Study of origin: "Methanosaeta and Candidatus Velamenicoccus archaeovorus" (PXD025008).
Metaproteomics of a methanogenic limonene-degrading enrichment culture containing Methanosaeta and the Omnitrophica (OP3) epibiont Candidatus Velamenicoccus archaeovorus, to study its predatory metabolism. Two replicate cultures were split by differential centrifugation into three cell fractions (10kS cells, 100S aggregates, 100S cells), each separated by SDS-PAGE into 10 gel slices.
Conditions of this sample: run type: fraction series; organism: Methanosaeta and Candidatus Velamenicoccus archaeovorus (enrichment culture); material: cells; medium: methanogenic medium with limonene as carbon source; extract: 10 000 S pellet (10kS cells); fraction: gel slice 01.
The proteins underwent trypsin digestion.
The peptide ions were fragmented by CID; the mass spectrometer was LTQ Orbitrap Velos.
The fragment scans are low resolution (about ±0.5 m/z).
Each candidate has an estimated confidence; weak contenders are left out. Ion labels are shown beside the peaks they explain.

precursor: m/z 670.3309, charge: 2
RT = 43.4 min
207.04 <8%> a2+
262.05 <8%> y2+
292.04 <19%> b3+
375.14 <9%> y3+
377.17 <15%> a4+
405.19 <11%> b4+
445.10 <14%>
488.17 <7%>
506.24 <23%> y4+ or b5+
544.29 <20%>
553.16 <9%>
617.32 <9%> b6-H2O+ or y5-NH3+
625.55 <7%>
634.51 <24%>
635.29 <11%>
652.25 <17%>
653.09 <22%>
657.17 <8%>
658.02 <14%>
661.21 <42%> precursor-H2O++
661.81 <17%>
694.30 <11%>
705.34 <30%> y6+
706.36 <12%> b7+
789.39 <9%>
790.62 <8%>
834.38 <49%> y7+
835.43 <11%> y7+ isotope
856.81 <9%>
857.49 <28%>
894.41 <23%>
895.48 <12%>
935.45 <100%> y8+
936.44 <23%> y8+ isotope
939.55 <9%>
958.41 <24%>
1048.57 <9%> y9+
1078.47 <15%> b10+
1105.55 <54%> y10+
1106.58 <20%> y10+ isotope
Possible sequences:
  AYGLTEAQMLDK | 0.99
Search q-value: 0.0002; Order not fixed by the main ion series: A1-Y2, Q8-M9, D11-K12